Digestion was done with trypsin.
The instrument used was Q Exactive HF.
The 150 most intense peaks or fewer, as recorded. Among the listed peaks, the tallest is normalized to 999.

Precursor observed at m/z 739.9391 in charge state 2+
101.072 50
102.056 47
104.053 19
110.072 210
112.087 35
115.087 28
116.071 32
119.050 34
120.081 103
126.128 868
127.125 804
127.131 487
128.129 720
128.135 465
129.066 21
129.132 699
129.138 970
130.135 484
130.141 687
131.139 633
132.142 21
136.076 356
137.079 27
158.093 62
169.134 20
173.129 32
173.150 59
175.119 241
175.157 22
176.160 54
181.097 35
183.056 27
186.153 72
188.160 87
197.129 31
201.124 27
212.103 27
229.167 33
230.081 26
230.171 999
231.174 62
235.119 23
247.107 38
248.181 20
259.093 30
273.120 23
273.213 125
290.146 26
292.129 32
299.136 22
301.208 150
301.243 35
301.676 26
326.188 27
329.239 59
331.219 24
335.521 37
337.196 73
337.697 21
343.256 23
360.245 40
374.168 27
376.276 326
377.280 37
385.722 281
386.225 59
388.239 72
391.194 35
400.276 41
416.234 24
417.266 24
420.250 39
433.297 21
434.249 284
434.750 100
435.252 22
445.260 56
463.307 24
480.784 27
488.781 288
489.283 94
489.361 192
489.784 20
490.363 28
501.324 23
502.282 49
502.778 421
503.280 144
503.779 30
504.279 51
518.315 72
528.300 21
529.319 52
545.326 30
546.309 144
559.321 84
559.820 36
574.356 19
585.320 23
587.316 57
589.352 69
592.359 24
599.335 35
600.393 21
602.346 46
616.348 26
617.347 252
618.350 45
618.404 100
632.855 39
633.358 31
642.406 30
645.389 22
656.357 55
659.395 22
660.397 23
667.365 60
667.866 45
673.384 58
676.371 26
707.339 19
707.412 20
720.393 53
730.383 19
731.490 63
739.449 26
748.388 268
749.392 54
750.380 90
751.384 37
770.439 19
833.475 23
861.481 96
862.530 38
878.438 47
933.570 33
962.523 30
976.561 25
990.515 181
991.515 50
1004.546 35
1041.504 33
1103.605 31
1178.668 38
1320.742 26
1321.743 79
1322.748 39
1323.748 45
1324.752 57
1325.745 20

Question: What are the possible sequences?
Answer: [TMT6plex]-ASGTAMLELK[TMT6plex], 99%

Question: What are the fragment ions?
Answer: y1 +K[TMT6plex] at 376.276, y2 +L at 489.361, y3 +E at 618.404, y4 +L at 731.490, y5 +M at 862.530, y6 +A at 933.570, y9 +SGT at 1178.668, b1 +[TMT6plex]-A at 301.208, b2 +S at 388.239, b3 +G at 445.260, b4 +T at 546.309, b5 +A at 617.347, b6 +M at 748.388, b8 +LE at 990.515, b9 +L at 1103.605, y3-H2O at 600.393, b4-H2O at 528.300, b5-H2O at 599.335, b6-H2O at 730.383, a1 at 273.213, a2 at 360.245, a3 at 417.266, a4 at 518.315, a5 at 589.352, a6 at 720.393, a8 at 962.523, E immonium at 102.056, M immonium at 104.053, intact tag at 230.171, reporter ion at 126.128, reporter ion at 127.125, reporter ion at 127.131, reporter ion at 128.129, reporter ion at 128.135, reporter ion at 129.132, reporter ion at 129.138, reporter ion at 130.135, reporter ion at 130.141, reporter ion at 131.139, reporter ion isotope at 132.142, intact tag isotope at 231.174, y1 isotope at 377.280, y2 isotope at 490.363, b5 isotope at 618.350, b6 isotope at 749.392, b8 isotope at 991.515

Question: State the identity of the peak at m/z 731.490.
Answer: At m/z 731.490 the ion is y4, which denotes the last 4 residues (LELK), charge 1+.

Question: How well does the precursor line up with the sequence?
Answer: The m/z calculates to 739.9363, so the error is +3.8 ppm.

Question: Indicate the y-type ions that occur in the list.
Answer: y1, y2, y3, y4, y5, y6 and y9.